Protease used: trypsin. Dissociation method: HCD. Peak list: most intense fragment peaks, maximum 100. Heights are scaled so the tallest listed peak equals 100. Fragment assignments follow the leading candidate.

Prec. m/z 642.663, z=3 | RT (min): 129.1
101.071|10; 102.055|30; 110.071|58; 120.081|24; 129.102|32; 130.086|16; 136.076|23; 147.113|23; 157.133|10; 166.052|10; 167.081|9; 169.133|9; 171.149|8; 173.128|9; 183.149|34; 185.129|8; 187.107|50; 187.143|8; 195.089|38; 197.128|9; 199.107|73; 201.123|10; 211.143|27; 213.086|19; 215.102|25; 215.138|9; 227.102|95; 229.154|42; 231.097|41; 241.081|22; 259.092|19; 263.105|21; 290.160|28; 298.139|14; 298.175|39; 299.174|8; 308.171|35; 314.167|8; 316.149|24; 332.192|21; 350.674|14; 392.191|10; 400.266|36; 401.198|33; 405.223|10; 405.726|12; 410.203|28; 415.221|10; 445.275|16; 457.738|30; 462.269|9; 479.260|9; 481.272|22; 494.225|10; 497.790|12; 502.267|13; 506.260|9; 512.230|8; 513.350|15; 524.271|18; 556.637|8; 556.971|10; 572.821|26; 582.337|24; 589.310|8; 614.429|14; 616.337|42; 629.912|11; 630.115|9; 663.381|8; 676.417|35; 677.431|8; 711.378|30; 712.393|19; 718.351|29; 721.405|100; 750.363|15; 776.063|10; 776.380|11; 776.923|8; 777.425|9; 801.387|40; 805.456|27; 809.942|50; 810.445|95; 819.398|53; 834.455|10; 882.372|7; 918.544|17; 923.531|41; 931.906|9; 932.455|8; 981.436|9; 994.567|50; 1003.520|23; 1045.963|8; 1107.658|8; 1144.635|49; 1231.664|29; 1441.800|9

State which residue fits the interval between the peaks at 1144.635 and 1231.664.
gap=87.029; residue=serine (S); residue mass=87.032

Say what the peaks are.
- y1, 147.113
- y3, 400.266
- y4, 513.350
- y5, 676.417
- y6, 805.456
- y7, 918.544
- y9, 1144.635
- y9^2, 572.821
- y10, 1231.664
- y10^2, 616.337
- y12, 1441.800
- y12^2, 721.405
- y14^2, 834.455
- y14^3, 556.637
- b2, 259.092
- y1-H2O, 129.102
- y1-NH3, 130.086
- y12-H2O^2, 712.393
- y13-H2O^2, 776.923
- b2-H2O, 241.081
- a1, 102.055
- a2, 231.097
- int PLS, 298.175
- int PEPLS, 524.271
- imm(Y), 136.076
- y14^3+i, 556.971
- y13-H2O^2+i, 777.425

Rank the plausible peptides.
1. EEPEPLSPELEYIPRK, 0.99
Probably co-isolated: HGLPPSETIAIVEHINAK [z=3] - b2 195.089, b3 308.171, y3 332.192, b4 405.223, y4 445.275, y5 582.337, b6 589.310, y6 711.378, b7 718.351, y7 810.445, b8 819.398, y8 923.531, y9 994.567, b10 1003.520